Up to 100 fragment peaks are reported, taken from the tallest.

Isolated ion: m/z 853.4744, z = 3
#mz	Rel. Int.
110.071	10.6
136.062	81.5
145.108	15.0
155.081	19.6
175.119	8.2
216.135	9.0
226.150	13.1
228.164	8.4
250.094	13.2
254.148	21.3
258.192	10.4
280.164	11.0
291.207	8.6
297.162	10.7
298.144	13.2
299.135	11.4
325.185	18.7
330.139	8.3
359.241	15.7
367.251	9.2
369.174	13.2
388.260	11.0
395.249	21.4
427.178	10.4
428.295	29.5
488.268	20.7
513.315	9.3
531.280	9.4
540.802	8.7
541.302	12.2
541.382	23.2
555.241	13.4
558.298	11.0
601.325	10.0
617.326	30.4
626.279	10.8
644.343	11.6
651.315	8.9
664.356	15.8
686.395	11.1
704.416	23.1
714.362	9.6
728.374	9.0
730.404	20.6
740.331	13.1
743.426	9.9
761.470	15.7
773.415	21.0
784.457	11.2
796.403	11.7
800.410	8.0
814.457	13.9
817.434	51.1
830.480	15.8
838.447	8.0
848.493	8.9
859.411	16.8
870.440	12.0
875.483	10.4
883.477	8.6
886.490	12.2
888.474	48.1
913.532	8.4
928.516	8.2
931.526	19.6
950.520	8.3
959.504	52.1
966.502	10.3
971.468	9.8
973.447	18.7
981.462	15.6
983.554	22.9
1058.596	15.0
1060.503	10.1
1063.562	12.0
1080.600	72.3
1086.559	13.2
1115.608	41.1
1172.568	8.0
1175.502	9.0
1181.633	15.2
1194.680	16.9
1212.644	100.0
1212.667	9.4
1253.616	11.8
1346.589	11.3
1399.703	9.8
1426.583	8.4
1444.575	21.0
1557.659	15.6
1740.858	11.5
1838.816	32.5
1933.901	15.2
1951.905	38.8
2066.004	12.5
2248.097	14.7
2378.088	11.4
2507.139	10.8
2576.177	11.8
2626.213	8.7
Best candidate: (itraq4)-VIALYGSTPLSMTPPLSAGAQALR
How sure: probable
Calculated mass: 2557.4060 Da
Precursor mass error: -1.8 ppm
Share of listed intensity explained: 20%
Cleavages seen: 13 of 23
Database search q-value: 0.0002
Peak assignments:
mz,ion
145.108,intact tag
175.119,y1
359.241,y3
428.295,b3
540.802,y11++
541.302,y5-NH3
541.382,b4
686.395,y7
761.470,b6
773.415,y8
830.480,b7-H2O
848.493,b7
886.490,y9
931.526,b8-H2O
983.554,y10
1063.562,y11-NH3
1080.600,y11
1181.633,y12
1399.703,y14

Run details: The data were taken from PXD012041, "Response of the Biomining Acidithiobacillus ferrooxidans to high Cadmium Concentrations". Species: Acidithiobacillus ferrooxidans ATCC 53993. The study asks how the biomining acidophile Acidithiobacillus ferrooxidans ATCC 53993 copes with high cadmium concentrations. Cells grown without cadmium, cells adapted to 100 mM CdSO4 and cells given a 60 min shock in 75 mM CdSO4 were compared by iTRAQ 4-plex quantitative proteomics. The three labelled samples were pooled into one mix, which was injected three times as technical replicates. Conditions of this sample: strain: ATCC 53993; material: cells; itraq mix: control (114), adapted to 100 mM CdSO4 (115), 60 min shock in 75 mM CdSO4 (116). Proteolytic enzyme: trypsin. The instrument was TripleTOF 5600.